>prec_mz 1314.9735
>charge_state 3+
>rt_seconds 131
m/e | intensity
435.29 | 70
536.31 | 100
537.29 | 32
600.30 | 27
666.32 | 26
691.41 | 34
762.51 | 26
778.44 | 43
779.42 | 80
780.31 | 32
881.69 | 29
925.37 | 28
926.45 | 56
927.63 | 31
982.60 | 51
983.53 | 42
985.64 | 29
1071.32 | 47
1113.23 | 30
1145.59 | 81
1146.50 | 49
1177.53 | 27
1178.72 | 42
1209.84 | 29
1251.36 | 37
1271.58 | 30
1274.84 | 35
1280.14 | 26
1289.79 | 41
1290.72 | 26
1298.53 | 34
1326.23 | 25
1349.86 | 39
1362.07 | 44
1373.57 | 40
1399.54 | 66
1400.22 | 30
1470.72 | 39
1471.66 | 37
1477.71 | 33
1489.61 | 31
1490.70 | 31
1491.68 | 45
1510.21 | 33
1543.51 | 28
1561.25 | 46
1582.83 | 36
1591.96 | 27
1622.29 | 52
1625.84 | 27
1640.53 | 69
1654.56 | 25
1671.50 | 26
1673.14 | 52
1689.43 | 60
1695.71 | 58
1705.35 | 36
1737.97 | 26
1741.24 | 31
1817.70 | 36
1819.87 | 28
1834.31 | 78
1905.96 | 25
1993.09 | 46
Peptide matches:
1. VC[Carbamidomethyl]PIETPEGPNIGLINSLSVYAQTNEYGFLETPYR picked at isotope +1, probability 25%
2. VC[Carbamidomethyl]PIETPEGPNIGLINSLSVYAQ[Deamidated]TNEYGFLETPYR, probability 25%
3. VC[Carbamidomethyl]PIETPEGPNIGLIN[Deamidated]SLSVYAQTNEYGFLETPYR, probability 10%
4. VC[Carbamidomethyl]PIETPEGPN[Deamidated]IGLINSLSVYAQTNEYGFLETPYR, probability 10%
Peaks accounted for for the first candidate:
435.29 y3
536.31 y4
778.44 y6
925.37 y7
982.60 y8
1145.59 y9
1489.61 y12
1289.79 y22++
1622.29 y29++
926.45 b8
1477.71 b14
1399.54 b26++
1582.83 b29++
779.42 b7-H2O
1177.53 b11-NH3
537.29 y4 isotope
780.31 b7-H2O isotope
927.63 b8 isotope
1146.50 y9 isotope
1490.70 y12 isotope

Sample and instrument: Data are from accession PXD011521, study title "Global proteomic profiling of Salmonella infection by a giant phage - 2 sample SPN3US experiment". The protease used was trypsin. The experiment used LTQ Orbitrap Velos as its mass spectrometer. Expect fragment mass errors of up to 0.5 m/z.